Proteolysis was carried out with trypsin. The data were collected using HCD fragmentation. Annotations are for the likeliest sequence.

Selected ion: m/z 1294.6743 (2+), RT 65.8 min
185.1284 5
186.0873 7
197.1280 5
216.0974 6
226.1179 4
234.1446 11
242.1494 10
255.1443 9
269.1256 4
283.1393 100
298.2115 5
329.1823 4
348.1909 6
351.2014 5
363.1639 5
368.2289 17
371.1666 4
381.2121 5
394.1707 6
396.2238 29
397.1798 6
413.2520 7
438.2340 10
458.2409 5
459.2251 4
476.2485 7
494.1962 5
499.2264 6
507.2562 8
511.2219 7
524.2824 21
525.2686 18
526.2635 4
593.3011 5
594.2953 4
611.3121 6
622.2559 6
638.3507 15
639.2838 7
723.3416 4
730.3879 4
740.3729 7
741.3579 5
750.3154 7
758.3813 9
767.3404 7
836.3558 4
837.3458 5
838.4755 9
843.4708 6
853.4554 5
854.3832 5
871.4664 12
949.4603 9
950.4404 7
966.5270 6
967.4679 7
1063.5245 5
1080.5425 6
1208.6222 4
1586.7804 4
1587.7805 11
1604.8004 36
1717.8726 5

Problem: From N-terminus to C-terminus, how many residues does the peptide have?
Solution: Number of residues: 24.

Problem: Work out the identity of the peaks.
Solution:
  234.1446 y2
  381.2121 y3
  438.2340 y4
  525.2686 y5
  638.3507 y6
  966.5270 y9
  1208.6222 y11
  1604.8004 y15
  1717.8726 y16
  283.1393 b3
  396.2238 b4
  524.2824 b5
  611.3121 b6
  758.3813 b7
  871.4664 b8
  1586.7804 y15-H2O
  1587.7805 y15-NH3
  507.2562 b5-NH3
  593.3011 b6-H2O
  740.3729 b7-H2O
  741.3579 b7-NH3
  853.4554 b8-H2O
  255.1443 a3
  368.2289 a4
  730.3879 a7
  843.4708 a8
  186.0873 int GQ
  216.0974 int QS
  242.1494 int QI
  269.1256 int PGN
  329.1823 int IQS
  348.1909 int SFL
  363.1639 int QSF
  371.1666 int QNQ
  397.1798 int PGNQ
  476.2485 int IQSF
  499.2264 int QNQQ
  511.2219 int PGNQN
  639.2838 int PGNQNQ

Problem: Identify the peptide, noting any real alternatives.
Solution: PGQIQSFLLPGNQNQQSILSGFSK
How sure: near certain
Alternative assignments: none

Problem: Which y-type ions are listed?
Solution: y2, y3, y4, y5, y6, y9, y11, y15 and y16.

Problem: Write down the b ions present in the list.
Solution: b3, b4, b5, b6, b7 and b8.

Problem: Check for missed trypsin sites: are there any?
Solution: No site was missed.

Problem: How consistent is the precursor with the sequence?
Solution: Theoretical m/z 1294.6770; mass error -2.1 ppm.